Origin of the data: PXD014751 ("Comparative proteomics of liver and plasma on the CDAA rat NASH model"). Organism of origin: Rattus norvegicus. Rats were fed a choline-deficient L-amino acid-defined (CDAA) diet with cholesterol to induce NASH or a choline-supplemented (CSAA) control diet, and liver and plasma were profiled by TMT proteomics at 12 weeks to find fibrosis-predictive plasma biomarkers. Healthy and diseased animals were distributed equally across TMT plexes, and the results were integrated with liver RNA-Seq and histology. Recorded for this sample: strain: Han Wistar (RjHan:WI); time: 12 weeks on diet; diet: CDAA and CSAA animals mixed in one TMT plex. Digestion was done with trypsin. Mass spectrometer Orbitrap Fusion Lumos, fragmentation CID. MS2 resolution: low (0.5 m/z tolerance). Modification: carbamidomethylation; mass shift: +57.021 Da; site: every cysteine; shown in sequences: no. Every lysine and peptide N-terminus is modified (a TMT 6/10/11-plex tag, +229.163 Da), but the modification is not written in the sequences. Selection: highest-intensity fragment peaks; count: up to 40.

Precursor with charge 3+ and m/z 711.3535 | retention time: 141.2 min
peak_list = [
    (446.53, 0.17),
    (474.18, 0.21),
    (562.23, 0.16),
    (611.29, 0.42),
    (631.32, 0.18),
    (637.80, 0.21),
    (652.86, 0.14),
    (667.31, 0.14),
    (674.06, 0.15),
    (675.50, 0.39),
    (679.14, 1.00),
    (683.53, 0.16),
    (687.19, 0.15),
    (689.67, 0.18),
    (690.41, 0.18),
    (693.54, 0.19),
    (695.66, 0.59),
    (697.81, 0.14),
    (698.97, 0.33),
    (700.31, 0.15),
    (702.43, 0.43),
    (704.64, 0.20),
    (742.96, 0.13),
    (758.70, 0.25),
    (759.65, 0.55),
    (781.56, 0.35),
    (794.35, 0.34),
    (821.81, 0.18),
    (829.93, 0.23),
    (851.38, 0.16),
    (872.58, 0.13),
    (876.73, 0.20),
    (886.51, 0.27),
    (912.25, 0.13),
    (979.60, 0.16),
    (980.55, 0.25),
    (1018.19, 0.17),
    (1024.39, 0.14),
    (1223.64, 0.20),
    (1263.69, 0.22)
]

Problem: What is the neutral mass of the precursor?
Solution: 2131.039 Da; that is (m/z − 1.00728) times 3.

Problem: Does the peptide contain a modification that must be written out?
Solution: Modifications to report: none.

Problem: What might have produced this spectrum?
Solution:
- NTWYGEQDQAVHLWR: 0.99

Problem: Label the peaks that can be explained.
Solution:
611.29	y4
781.56	y6
794.35	b4
980.55	b6
829.93	b12++
474.18	y3
1223.64	b8
631.32	b3
851.38	b5
979.60	b14++
1024.39	y8
667.31	b9-H2O++

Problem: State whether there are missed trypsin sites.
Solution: The peptide contains none.